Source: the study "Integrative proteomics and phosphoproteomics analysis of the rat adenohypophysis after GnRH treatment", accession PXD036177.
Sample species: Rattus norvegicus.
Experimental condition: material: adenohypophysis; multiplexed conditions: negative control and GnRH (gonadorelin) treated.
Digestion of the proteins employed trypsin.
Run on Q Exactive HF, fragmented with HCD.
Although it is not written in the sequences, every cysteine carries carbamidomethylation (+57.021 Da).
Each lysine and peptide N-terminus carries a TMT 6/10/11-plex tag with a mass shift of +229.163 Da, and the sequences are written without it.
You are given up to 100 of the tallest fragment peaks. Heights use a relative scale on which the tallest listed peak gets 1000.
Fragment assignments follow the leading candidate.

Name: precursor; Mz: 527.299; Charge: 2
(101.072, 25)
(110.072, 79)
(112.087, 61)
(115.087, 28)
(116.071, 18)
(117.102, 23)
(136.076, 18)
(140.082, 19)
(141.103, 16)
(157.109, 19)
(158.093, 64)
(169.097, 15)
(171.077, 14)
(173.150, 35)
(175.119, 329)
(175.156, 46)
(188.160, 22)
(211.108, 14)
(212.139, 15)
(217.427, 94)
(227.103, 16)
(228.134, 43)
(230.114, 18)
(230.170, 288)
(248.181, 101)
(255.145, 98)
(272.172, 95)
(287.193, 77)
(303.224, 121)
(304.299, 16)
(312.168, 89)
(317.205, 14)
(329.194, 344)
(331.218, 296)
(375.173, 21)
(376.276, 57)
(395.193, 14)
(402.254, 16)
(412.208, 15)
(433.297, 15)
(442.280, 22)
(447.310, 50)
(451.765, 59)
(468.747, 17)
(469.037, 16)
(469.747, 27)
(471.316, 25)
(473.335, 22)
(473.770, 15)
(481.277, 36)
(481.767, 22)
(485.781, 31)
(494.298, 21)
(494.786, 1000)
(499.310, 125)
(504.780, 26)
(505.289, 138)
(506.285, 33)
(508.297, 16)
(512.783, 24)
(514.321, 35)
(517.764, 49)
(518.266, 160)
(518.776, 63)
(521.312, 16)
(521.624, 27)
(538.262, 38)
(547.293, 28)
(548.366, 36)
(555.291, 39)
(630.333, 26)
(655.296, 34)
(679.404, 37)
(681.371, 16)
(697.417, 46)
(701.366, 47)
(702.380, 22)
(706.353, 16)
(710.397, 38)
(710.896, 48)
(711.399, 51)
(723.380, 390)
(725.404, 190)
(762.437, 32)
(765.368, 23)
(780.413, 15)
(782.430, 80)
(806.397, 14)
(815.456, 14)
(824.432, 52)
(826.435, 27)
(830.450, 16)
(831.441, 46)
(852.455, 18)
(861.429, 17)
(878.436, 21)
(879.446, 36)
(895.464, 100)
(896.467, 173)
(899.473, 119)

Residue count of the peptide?
A total of 8 residues.

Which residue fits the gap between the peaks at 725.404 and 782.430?
A difference of 57.026 is observed; it matches glycine (G), residue mass 57.021.

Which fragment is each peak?
112.087 imm(R-NH3); 157.109 y1-H2O; 158.093 y1-NH3; 175.119 y1; 230.170 intact tag; 255.145 y2-NH3; 272.172 y2; 303.224 a1; 312.168 y3-NH3; 329.194 y3; 331.218 b1; 395.193 int PAPE; 471.316 a3; 499.310 b3; 538.262 y5-NH3; 555.291 y5; 706.353 y7-NH3; 723.380 y7; 725.404 b5; 782.430 b6

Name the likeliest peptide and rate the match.
- TPAPEGPR: highly likely

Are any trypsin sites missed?
No.